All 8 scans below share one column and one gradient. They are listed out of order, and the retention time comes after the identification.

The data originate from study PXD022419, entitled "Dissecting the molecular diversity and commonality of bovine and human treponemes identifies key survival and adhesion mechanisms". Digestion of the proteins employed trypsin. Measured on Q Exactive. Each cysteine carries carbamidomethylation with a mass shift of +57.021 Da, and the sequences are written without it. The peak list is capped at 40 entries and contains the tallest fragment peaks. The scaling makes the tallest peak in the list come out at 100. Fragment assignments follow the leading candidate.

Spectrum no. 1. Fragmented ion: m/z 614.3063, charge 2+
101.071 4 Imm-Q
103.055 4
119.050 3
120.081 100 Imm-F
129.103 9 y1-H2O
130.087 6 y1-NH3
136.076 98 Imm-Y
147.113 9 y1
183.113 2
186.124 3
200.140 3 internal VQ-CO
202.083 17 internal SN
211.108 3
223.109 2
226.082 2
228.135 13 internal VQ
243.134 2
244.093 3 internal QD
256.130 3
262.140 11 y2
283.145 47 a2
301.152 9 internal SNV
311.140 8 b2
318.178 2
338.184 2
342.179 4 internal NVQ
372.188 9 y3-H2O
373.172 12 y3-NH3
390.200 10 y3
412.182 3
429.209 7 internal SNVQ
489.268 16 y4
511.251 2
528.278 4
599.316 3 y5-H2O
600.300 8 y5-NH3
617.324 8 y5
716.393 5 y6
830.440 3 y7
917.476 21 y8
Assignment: FYSNVQVQDK [99%]
Elution time: 31.7 minutes

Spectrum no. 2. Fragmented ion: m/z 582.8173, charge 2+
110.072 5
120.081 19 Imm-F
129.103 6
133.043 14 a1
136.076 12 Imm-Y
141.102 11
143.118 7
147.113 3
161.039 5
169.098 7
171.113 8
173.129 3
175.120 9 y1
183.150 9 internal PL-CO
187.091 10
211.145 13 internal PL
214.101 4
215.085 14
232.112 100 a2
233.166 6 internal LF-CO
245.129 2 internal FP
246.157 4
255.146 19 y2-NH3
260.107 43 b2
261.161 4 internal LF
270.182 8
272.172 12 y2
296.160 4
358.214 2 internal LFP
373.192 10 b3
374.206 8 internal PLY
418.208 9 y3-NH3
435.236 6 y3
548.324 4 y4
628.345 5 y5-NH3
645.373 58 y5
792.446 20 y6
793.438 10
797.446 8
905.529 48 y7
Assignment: CVLFPLYPR [99%]
Elution time: 62.1 minutes

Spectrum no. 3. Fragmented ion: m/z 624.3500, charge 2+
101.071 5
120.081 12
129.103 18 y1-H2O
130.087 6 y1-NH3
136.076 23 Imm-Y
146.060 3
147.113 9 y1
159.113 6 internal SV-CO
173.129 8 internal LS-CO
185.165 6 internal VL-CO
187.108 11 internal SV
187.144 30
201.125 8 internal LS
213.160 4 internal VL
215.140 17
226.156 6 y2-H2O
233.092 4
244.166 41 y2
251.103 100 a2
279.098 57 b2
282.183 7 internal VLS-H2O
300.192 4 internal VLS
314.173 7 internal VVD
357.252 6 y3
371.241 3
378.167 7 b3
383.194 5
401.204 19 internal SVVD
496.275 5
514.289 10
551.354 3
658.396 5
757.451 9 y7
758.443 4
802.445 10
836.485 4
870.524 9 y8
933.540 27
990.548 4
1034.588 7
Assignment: DYVLSVVDIPK [99%]
Elution time: 63.2 minutes

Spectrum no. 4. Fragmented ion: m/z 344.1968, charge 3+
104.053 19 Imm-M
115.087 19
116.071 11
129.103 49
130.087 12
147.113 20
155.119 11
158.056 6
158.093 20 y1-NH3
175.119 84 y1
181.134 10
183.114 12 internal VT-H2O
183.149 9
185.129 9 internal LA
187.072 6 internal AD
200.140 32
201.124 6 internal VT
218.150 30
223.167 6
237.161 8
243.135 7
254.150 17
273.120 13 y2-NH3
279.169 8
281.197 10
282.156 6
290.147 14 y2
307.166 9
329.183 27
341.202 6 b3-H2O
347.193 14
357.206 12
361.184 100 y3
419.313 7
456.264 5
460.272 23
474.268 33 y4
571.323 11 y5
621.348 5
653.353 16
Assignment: MKVTPLADR [99%]
Elution time: 26.7 minutes

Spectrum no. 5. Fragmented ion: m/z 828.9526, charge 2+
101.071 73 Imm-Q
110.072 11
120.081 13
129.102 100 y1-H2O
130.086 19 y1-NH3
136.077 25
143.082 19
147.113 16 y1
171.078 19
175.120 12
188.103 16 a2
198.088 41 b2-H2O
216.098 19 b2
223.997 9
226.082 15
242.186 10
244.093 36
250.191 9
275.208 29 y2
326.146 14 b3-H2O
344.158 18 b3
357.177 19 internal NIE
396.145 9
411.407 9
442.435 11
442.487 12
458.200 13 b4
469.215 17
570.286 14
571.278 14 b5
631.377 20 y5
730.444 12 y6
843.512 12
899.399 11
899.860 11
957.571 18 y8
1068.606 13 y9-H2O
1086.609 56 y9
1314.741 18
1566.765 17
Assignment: NTQNIENLVNELKK [99%]
Elution time: 51.7 minutes

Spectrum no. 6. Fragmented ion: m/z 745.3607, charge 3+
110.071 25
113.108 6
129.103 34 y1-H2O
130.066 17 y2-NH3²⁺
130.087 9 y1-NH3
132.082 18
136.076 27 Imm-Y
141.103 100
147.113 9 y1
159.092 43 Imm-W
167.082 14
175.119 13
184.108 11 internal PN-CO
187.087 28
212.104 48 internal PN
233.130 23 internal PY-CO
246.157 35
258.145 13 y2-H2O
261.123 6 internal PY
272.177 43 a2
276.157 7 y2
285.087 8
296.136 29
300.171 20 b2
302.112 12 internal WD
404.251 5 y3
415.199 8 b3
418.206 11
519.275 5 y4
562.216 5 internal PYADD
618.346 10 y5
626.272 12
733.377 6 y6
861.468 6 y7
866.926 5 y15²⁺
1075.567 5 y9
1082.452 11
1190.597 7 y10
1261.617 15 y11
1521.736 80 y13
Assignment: LWDSPNPYADDVKDVDKEK [99%]
Elution time: 43.9 minutes

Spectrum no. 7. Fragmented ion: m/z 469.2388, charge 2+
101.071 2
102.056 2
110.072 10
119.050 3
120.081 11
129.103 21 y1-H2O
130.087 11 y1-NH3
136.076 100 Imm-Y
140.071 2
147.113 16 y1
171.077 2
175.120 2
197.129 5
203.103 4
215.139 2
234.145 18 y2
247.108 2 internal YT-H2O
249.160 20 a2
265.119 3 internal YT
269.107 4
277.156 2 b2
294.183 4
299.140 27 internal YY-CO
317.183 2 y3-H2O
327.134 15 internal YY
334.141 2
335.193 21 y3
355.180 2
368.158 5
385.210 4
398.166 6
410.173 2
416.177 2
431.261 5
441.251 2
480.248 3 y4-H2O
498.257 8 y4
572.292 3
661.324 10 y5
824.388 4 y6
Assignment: LYYYTSK [99%]
Elution time: 32.5 minutes

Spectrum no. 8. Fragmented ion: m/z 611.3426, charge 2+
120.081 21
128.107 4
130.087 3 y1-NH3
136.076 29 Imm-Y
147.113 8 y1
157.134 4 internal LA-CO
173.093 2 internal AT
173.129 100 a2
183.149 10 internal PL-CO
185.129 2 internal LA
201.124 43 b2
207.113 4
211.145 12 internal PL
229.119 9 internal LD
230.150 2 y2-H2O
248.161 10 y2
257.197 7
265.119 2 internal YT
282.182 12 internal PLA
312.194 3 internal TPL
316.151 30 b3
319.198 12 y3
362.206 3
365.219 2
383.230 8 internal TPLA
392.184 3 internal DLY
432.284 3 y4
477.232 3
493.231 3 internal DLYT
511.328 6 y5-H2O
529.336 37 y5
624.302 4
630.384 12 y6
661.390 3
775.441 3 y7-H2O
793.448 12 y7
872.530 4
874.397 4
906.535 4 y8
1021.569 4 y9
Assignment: SLDLYTPLATK [99%]
Probable second peptide in the scan: LSFSYFDNTK (2+), giving y3 362.206, y4 477.232, y5 624.302, y7 874.397
Elution time: 54.0 minutes